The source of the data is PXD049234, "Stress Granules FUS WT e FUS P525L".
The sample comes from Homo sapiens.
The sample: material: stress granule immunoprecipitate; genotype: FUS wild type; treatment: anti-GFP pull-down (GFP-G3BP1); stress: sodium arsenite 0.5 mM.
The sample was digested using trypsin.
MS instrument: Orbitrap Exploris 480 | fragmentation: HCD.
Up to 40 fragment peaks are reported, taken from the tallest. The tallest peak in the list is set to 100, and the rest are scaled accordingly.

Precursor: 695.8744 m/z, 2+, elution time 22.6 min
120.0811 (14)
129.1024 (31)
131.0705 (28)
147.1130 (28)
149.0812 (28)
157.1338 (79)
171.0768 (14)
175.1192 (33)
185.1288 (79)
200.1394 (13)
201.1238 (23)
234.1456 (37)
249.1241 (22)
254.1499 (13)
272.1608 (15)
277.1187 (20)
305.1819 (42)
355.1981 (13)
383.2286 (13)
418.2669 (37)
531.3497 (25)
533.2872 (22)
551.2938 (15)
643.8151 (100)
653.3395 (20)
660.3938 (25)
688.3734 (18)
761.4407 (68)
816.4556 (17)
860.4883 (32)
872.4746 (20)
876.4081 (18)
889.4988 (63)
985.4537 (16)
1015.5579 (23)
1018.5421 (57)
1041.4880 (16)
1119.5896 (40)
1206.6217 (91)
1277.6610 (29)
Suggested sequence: LASTEQTELLASK [0.99]
Elemental formula: C59H103N15O23
Theoretical neutral mass: 1389.7351 Da
Bond coverage: 12 of 12
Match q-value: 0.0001
Protein: CDK5 regulatory subunit-associated protein 2 (CDK5RAP2, Q96SN8)
Residues: 695-707
Precursor neutral mass: 1389.734 Da
Assigned peaks:
147.11 → y1
234.15 → y2
305.18 → y3
418.27 → y4
531.35 → y5
660.39 → y6
761.44 → y7
889.50 → y8
1018.54 → y9
1119.59 → y10
1206.62 → y11
1277.66 → y12
185.13 → b2
272.16 → b3
129.10 → y1-H2O
872.47 → y8-NH3
551.29 → y10-H2O^2+
254.15 → b3-H2O
355.20 → b4-H2O
157.13 → a2